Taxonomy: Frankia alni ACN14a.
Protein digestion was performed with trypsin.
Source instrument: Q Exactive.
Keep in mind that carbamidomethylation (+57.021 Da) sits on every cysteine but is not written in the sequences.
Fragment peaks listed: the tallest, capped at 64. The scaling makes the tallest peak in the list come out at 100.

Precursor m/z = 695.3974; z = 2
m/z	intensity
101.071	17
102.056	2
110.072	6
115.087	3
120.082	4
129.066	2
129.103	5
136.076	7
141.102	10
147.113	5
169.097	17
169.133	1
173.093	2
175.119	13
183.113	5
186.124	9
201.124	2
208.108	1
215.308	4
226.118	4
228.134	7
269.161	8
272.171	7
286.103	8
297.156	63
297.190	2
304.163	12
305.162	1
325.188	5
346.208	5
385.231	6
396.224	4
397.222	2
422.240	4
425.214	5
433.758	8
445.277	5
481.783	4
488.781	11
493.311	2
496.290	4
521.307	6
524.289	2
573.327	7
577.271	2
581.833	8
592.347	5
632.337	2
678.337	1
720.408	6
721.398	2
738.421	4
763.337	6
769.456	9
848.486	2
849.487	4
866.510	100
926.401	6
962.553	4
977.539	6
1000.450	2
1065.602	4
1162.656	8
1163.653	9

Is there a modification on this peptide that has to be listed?
The answer is no.

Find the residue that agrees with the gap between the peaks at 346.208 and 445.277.
The gap is 99.069, which matches valine (V), residue mass 99.068.

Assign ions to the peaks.
147.113: y1+; 346.208: y3+; 445.277: y4+; 769.456: y7+; 385.231: y7++; 866.510: y8+; 433.758: y8++; 1065.602: y10+; 1162.656: y11+; 581.833: y11++; 129.066: b2+; 228.134: b3+; 325.188: b4+; 396.224: b5+; 129.103: y1-H2O+; 849.487: y8-NH3+; 977.539: y9-NH3+; 101.071: a2+; 297.190: a4+; 141.102: int PA-CO; 169.097: int PA; 226.118: int QP; 297.156: int PAQ; 422.240: int QPPV; 521.307: int PPVQV; 592.347: int PPVQVA; 1163.653: y11+ isotope

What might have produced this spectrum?
GAVPAQPPVQVAQK, probability 99%

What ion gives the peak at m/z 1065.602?
The peak at m/z 1065.602 is the ion y10+, which here means the last 10 residues (AQPPVQVAQK), charge 1+.

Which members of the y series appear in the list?
y1, y3, y4, y7, y8, y10 and y11.

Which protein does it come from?
Uncharacterized protein (FRAAL1481, Q0RQN6), residues 253 to 266.